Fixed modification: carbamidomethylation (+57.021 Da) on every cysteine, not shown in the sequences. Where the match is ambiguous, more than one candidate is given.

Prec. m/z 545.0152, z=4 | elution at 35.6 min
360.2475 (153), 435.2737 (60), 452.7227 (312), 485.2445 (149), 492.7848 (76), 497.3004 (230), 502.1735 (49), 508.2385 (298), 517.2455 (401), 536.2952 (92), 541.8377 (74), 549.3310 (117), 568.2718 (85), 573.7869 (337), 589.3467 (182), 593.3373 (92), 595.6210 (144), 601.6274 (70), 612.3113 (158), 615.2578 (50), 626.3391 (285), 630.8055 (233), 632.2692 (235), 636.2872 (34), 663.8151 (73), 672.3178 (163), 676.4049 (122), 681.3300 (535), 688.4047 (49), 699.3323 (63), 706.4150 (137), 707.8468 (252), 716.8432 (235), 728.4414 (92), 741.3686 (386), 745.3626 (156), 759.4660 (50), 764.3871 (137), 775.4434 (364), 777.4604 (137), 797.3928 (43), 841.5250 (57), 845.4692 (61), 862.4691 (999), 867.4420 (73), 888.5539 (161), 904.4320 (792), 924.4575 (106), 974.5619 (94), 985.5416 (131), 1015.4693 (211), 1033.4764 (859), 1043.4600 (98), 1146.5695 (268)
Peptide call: DGALQM[Oxidation]LATNIEYDEHKGR
Confidence: very strong
Elemental formula: C91H145N27O33S
Theoretical neutral mass: 2176.0219 Da
Matched intensity: 60%
Backbone bonds with an ion: 11 of 18
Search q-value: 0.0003
Observed mass: 2176.032 Da
Labelled peaks:
497.3004,y4
626.3391,y5 +E
741.3686,y6 +D
904.4320,y7 +Y
452.7227,y7^2+
1033.4764,y8 +E
517.2455,y8^2+
1146.5695,y9 +I
573.7869,y9^2+
630.8055,y10^2+ +N
681.3300,y11^2+ +T
716.8432,y12^2+ +A
485.2445,b5
632.2692,b6 +M[Oxidation]
745.3626,b7 +L
1015.4693,y8-H2O
508.2385,y8-H2O^2+
672.3178,y11-H2O^2+
707.8468,y12-H2O^2+
764.3871,y13-H2O^2+
615.2578,b6-NH3

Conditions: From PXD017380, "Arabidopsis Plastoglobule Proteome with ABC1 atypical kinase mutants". Source organism: Arabidopsis thaliana. Conditions of this sample: strain: Col-0; time: 2.5 weeks growth; medium: soil, 16 hour photoperiod. The peptides come from proteins digested with trypsin. Acquisition instrument: Q Exactive.